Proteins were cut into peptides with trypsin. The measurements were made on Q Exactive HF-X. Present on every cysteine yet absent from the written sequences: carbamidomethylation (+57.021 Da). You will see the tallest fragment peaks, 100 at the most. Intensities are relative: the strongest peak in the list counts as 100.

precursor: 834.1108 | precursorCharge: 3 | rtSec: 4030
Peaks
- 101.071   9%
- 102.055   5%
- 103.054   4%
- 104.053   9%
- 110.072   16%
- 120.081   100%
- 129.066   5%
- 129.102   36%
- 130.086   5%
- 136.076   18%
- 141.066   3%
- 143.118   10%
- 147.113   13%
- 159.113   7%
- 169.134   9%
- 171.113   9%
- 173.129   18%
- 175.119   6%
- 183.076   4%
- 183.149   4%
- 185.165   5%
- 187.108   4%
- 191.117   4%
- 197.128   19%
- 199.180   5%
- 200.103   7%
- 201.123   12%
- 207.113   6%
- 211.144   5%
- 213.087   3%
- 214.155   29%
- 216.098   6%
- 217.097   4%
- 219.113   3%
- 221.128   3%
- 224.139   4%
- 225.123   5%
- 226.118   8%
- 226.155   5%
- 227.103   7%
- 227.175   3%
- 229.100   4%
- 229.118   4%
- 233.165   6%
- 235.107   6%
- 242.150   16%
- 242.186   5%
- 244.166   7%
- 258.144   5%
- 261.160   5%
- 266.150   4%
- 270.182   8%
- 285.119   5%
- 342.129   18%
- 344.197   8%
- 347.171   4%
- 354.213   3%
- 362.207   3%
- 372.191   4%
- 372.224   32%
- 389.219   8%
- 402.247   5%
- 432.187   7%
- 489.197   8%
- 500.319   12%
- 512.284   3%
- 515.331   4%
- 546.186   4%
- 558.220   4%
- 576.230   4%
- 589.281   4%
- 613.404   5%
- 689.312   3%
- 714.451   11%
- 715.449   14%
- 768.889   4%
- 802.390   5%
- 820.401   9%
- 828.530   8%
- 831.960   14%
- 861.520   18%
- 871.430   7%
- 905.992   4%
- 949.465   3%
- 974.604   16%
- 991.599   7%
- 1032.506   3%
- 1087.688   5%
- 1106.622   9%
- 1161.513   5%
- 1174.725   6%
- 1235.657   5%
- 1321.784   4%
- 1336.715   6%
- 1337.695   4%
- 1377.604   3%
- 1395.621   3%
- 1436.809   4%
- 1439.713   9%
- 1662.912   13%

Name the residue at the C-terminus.
Lysine [K].

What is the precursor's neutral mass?
2499.311 Da, from (m/z − 1.00728) × 3.

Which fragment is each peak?
a1: 101.071
immonium E: 102.055
immonium F: 120.081
y1-H2O: 129.102
y1-NH3: 130.086
y1: 147.113
internal-SI-CO: 173.129
internal-IL-CO: 199.180
internal-SI: 201.123
internal-FS-CO: 207.113
a2: 214.155
internal-GGT: 216.098
internal-FS-H2O: 217.097
b2-H2O: 224.139
b2-NH3: 225.123
internal-PQ: 226.118
internal-KP: 226.155
internal-PE: 227.103
internal-IL: 227.175
internal-LF-CO: 233.165
internal-FS: 235.107
b2: 242.150
internal-IK: 242.186
y2-NH3: 258.144
internal-LF: 261.160
internal-PED: 342.129
internal-LFT-H2O: 344.197
y3-H2O: 354.213
internal-LFT: 362.207
b3-NH3: 372.191
y3: 372.224
b3: 389.219
internal-FPED: 489.197
y4: 500.319
internal-PEDFS: 576.230
y5: 613.404
internal-PEDFSI: 689.312
y6: 714.451
b8-H2O: 820.401
y14²⁺: 831.960
y7: 861.520
y8: 974.604
y9: 1087.688
b11-H2O: 1161.513
y10: 1174.725
y11: 1321.784
b13-H2O: 1395.621
y12: 1436.809
y14: 1662.912

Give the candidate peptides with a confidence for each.
* QLFSGGTFPEDFSILFTIKPQK | 0.99

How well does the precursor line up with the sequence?
The calculated m/z is 834.1089, so the error is +2.2 ppm.